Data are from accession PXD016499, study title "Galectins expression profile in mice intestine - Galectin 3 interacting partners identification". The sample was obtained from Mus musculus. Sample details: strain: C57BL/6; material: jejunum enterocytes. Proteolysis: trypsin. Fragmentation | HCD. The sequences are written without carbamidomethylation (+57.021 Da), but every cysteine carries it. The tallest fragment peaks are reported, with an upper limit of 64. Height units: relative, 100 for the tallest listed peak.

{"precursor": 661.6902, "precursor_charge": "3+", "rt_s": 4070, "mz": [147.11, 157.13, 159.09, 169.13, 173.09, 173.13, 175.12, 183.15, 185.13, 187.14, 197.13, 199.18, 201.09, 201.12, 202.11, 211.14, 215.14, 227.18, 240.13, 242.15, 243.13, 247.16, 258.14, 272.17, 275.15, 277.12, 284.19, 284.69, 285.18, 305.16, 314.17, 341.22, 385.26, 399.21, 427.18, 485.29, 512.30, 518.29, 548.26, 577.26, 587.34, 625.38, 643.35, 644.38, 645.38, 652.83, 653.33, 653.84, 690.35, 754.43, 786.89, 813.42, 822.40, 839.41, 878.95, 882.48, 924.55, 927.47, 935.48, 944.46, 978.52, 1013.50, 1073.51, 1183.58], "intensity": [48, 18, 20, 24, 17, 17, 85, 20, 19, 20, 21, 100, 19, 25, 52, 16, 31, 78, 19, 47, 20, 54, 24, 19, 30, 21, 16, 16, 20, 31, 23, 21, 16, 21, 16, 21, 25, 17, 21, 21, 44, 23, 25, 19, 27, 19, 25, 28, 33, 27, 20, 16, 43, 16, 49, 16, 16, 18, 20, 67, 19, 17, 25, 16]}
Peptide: LLLAELEKEPEAEIEEK
Assignment confidence: 99%
PTMs: none
Error: +1.4 ppm
Bonds covered: 8 of 16
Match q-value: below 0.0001
From protein: Inositol hexakisphosphate and diphosphoinositol-pentakisphosphate kinase 1 (Ppip5k1, A2ARP1)
Protein positions: 450-466
Taxon: Mus musculus
Residues whose order the peaks leave open: E5-K8, P10-E13, I14-E16
Peak annotations:
  147.11 y1
  518.29 y4
  944.46 y8
  1073.51 y9
  786.89 y13++
  822.40 y14++
  878.95 y15++
  935.48 y16++
  227.18 b2
  258.14 y2-H2O
  1183.58 y10-H2O
  199.18 a2
  314.17 int LAE
  427.18 int EPEA